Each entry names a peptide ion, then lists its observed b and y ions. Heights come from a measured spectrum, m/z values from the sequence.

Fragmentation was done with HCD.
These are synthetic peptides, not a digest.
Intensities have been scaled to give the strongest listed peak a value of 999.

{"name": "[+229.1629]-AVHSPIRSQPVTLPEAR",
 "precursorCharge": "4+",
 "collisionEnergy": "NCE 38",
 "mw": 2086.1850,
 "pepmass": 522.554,
 "mass_to_charge": [175.12, 236.63, 246.16, 269.17, 301.21, 312.69, 359.88, 361.21, 375.20, 400.28, 402.57, 417.76, 472.25, 495.81, 537.33, 539.32, 585.34, 603.35, 624.37, 627.35, 651.88, 683.89, 686.38, 701.41, 721.42, 732.42, 751.94, 775.94, 785.45, 834.50, 844.47, 882.50, 1010.56, 1097.59, 1205.70],
 "h": [380, 190, 759, 420, 509, 230, 20, 10, 160, 999, 170, 30, 919, 80, 200, 120, 180, 849, 100, 30, 120, 20, 559, 140, 30, 270, 50, 110, 60, 20, 10, 90, 10, 40, 20],
 "assignment": ["y1", "y4++", "y2", "b3++", "b1", "b4++", "b8+++", "b5++", "y3", "b2", "b9+++", "b6++", "y4", "b7++", "b3", "b8++", "y5", "b9++", "b4", "y11++", "b10++", "y12++", "y6", "b11++", "b5", "y13++", "b12++", "y14++", "y7", "b6", "y15++", "y8", "y9", "y10", "b9"]}

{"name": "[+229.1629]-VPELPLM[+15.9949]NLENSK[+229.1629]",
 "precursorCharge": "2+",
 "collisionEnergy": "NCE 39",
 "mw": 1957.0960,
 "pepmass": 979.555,
 "mass_to_charge": [329.24, 376.28, 426.29, 463.31, 555.33, 577.35, 645.85, 668.42, 702.39, 706.39, 819.48, 878.55, 933.52, 1290.69],
 "h": [999, 160, 20, 160, 370, 230, 40, 190, 20, 170, 80, 20, 100, 20],
 "assignment": ["b1", "y1", "b2", "y2", "b3", "y3", "y9++", "b4", "y10++", "y4", "y5", "b6", "y6", "y9"]}

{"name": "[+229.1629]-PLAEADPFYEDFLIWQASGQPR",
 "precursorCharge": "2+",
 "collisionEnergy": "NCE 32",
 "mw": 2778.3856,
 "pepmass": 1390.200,
 "mass_to_charge": [175.12, 272.17, 440.31, 457.25, 511.34, 544.28, 615.32, 640.39, 711.42, 743.38, 826.45, 929.46, 1042.54, 1070.57, 1155.63, 1233.64, 1302.70, 1362.68, 1417.72, 1477.70, 1546.76, 1709.83, 1737.86, 1850.94, 1953.95],
 "h": [20, 50, 150, 10, 160, 40, 60, 200, 130, 50, 999, 120, 50, 40, 20, 20, 120, 30, 30, 50, 10, 10, 10, 20, 80],
 "assignment": ["y1", "y2", "b2", "y4", "b3", "y5", "y6", "b4", "b5", "y7", "b6", "y8", "y9", "b8", "y10", "b9", "y11", "b10", "y12", "b11", "y13", "y14", "b13", "b14", "y16"]}

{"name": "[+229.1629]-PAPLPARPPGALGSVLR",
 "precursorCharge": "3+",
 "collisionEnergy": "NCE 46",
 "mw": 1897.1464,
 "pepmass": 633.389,
 "mass_to_charge": [175.12, 288.20, 327.22, 387.27, 398.26, 435.26, 466.80, 474.30, 483.79, 495.31, 531.32, 592.36, 608.40, 627.88, 644.41, 645.89, 712.93, 715.45, 750.95, 756.45, 772.47, 776.49, 869.52, 966.57],
 "h": [949, 90, 50, 40, 999, 110, 70, 30, 130, 110, 160, 30, 589, 140, 80, 70, 100, 50, 70, 80, 170, 40, 300, 519],
 "assignment": ["y1", "y2", "b1", "y3", "b2", "y9++", "b7++", "y4", "y10++", "b3", "y5", "b10++", "b4", "b11++", "y6", "y13++", "b13++", "y7", "y15++", "b14++", "y8", "b6", "y9", "y10"]}

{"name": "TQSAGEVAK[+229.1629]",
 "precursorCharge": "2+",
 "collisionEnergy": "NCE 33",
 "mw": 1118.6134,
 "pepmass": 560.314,
 "mass_to_charge": [230.11, 317.15, 376.28, 388.18, 445.20, 447.31, 509.79, 546.38, 574.25, 673.32, 675.42, 732.45, 803.48, 890.51],
 "h": [809, 230, 410, 60, 30, 969, 30, 709, 60, 40, 230, 859, 390, 999],
 "assignment": ["b2", "b3", "y1", "b4", "b5", "y2", "y8++", "y3", "b6", "b7", "y4", "y5", "y6", "y7"]}

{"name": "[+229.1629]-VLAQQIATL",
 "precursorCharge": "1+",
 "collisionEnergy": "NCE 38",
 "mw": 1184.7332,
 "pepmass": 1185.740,
 "mass_to_charge": [233.15, 329.24, 442.32, 513.36, 641.42, 769.48, 882.56, 953.60, 1054.65],
 "h": [20, 999, 899, 799, 749, 779, 200, 80, 20],
 "assignment": ["y2", "b1", "b2", "b3", "b4", "b5", "b6", "b7", "b8"]}

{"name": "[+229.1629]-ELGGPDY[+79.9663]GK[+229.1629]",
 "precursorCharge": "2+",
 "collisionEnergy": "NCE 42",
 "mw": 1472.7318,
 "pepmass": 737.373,
 "mass_to_charge": [359.21, 376.28, 433.30, 444.71, 472.30, 529.32, 586.34, 676.33, 791.35, 798.42, 888.41, 945.43, 1002.45, 1041.45, 1115.53],
 "h": [999, 260, 220, 50, 310, 280, 220, 260, 30, 290, 120, 80, 130, 20, 70],
 "assignment": ["b1", "y1", "y2", "y5++", "b2", "b3", "b4", "y3", "y4", "b6", "y5", "y6", "y7", "b7", "y8"]}

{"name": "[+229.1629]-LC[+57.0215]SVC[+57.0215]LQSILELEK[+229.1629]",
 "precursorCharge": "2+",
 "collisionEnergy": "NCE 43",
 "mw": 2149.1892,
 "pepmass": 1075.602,
 "mass_to_charge": [343.25, 376.28, 503.28, 505.32, 590.32, 618.40, 689.39, 747.45, 849.42, 860.53, 962.50, 973.61, 1060.65, 1090.56, 1177.59, 1188.70, 1290.67, 1301.79, 1403.76],
 "h": [849, 999, 629, 360, 719, 320, 450, 170, 529, 160, 200, 40, 70, 230, 140, 30, 20, 10, 20],
 "assignment": ["b1", "y1", "b2", "y2", "b3", "y3", "b4", "y4", "b5", "y5", "b6", "y6", "y7", "b7", "b8", "y8", "b9", "y9", "b10"]}

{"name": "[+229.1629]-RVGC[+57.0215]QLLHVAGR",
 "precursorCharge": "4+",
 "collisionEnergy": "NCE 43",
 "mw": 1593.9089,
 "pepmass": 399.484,
 "mass_to_charge": [175.12, 193.64, 232.14, 243.17, 270.16, 271.68, 303.18, 351.70, 386.27, 402.25, 415.73, 447.27, 472.27, 485.34, 528.81, 539.30, 542.36, 652.39, 702.39, 830.45, 943.53, 1056.62],
 "h": [549, 80, 150, 10, 70, 140, 659, 240, 50, 999, 709, 10, 110, 10, 10, 170, 130, 30, 150, 230, 50, 10],
 "assignment": ["y1", "b1++", "y2", "b2++", "y5++", "b3++", "y3", "b4++", "b1", "y4", "b5++", "y8++", "b6++", "b2", "b7++", "y5", "b3", "y6", "b4", "b5", "b6", "b7"]}